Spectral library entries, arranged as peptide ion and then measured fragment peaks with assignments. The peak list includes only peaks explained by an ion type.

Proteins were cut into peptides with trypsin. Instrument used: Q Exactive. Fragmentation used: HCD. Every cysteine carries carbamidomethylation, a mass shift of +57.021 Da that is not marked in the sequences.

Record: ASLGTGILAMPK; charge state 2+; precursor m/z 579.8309
129.102 421 = y1-H2O
131.082 230 = a2
147.112 318 = y1
159.076 454 = b2
171.113 159 = LG internal
244.167 877 = y2
254.149 285 = b3-H2O
272.159 192 = b3
375.208 315 = y3
435.247 208 = y9-H2O++
446.239 337 = y4
491.792 235 = y10-H2O++
559.327 347 = y5
729.428 233 = y7
869.492 234 = y9-H2O
887.506 1000 = y9
Match probability: 99%